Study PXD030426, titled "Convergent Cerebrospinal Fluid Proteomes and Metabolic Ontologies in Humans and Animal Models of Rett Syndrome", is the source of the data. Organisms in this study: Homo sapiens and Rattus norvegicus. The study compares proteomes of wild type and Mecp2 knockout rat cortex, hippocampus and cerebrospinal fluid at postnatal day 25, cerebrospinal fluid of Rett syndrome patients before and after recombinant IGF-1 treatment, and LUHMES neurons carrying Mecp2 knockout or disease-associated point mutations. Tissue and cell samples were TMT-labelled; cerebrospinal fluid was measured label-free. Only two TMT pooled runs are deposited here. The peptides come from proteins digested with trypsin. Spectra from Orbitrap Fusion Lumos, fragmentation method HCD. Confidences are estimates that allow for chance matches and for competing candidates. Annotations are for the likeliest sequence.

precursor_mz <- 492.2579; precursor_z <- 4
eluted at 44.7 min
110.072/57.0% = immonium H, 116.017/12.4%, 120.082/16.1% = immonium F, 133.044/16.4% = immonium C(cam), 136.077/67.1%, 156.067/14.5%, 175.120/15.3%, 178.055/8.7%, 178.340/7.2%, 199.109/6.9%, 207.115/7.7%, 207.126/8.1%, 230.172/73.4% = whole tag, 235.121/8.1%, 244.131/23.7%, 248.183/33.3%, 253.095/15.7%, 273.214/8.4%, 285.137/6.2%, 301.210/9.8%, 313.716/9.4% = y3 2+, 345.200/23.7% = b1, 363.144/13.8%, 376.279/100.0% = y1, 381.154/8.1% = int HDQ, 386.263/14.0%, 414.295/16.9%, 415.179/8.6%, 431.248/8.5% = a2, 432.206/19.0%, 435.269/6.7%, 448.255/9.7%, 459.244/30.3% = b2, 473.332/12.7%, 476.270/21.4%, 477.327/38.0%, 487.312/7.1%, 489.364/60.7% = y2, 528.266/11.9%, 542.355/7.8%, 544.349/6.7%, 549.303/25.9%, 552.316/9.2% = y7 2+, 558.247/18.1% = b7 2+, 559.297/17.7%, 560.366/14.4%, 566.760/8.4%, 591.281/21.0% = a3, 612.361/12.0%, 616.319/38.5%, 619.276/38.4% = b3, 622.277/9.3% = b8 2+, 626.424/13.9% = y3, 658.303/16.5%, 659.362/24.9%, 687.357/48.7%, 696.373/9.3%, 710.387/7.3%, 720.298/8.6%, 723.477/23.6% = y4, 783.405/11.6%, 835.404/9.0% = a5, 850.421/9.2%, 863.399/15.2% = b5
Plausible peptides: {"[TMT6plex]-DNC[Carbamidomethyl]PFHDQPHLK[TMT6plex]": "high"}
PTMs: a TMT 6/10/11-plex tag on the N-terminus, carbamidomethylation on C3 and a TMT 6/10/11-plex tag on K12
Molecular formula: C81[13C]8H134N22[15N]2O24S
Precursor error: +4.7 ppm
Protein: Cystatin-C (CST3, P01034)
Position in protein: 107-118
Observed mass: 1965.002 Da